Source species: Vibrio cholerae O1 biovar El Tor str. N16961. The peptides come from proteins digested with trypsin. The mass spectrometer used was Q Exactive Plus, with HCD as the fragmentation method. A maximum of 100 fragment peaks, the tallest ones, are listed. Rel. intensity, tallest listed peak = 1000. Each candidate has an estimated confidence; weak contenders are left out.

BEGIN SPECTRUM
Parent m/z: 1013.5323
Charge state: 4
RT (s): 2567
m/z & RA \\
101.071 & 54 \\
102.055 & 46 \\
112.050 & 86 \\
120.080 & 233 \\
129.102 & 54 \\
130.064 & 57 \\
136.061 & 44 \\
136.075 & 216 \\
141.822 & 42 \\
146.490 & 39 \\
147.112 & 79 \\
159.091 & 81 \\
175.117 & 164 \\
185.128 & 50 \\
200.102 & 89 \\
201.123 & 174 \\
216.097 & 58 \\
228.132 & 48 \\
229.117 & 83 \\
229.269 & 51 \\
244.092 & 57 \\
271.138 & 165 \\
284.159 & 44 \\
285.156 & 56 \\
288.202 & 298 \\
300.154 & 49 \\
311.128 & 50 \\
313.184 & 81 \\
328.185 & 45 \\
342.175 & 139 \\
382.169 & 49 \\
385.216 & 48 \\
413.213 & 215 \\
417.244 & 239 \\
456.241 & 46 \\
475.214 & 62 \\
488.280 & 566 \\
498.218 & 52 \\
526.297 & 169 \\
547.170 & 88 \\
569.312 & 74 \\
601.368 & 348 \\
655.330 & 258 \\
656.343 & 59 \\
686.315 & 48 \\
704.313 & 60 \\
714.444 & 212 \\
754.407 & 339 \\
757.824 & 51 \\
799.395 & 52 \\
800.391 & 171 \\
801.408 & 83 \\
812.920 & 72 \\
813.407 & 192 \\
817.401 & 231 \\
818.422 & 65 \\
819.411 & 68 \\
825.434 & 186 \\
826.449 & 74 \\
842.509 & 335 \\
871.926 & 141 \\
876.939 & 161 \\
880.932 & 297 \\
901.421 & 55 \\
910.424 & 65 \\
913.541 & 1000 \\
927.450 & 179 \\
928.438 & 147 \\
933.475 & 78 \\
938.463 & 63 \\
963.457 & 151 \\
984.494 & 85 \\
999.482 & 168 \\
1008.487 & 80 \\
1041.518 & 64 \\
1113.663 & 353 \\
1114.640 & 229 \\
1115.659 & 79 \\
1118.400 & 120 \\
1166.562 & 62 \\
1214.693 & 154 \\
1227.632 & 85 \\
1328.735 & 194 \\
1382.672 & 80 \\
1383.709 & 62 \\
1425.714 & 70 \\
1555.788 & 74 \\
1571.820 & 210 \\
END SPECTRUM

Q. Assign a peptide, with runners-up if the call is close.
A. AAQAALEVAQSKQEQAQIALDSEVGGENTTVAQLLAELR
Estimated confidence: 0.99

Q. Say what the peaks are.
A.
101.071 imm. Q
102.055 imm. E
175.117 y1
185.128 int. AL
200.102 int. AQ
201.123 int. TV
216.097 int. QS
229.117 int. EV
244.092 int. EN
271.138 b3
288.202 y2
300.154 int. EVA
313.184 int. AQI
342.175 b4
385.216 a5
413.213 b5
417.244 y3
488.280 y4
526.297 b6
601.368 y5
655.330 b7
714.444 y6
754.407 b8
812.920 b16^2
825.434 b9
842.509 y7
876.939 b17^2
913.541 y8
933.475 b18^2
1113.663 y10
1214.693 y11
1328.735 y12
1425.714 b14
1571.820 y15

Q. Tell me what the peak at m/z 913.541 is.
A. That's y8 at m/z 913.541, in other words the last 8 residues (AQLLAELR), charge 1+.

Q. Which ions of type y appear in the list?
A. y1, y2, y3, y4, y5, y6, y7, y8, y10, y11, y12 and y15.